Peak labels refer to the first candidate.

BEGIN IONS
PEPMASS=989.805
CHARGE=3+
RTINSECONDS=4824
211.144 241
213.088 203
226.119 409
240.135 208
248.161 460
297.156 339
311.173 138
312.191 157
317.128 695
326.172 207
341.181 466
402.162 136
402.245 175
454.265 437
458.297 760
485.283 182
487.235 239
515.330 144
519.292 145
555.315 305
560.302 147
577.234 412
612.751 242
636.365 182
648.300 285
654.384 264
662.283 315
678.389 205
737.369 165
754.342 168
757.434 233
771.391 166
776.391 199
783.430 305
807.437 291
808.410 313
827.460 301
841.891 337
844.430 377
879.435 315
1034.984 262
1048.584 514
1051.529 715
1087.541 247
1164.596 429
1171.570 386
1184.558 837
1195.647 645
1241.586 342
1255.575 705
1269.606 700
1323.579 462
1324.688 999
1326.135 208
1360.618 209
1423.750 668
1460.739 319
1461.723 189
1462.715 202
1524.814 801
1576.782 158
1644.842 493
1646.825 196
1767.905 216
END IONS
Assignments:
* 248.16 = y2
* 458.30 = y4
* 757.43 = y7
* 1051.53 = y9
* 1164.60 = y10
* 1460.74 = y13
* 1644.84 = y15
* 1034.98 = y19++
* 1184.56 = y22++
* 1269.61 = y24++
* 1326.14 = y25++
* 317.13 = b3
* 487.24 = b5
* 771.39 = b8
* 1323.58 = b13
* 754.34 = b8-NH3
* 297.16 = int. PAQ
* 312.19 = int. PIT
Top hit: MGQLGLGNQTDAVPSPAQIMYNGQPITK plus a calcium ion in place of two protons (+37.947 Da), site not determined, 40%
Observed mass: 2966.393 Da

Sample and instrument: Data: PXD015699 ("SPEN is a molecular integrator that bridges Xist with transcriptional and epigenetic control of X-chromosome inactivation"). Origin (species): Mus musculus. Sample details: material: nuclear extract; extract: GFP-trap immunoprecipitate. Digestion: trypsin. Mass spectrometer Q Exactive HF-X, fragmentation HCD.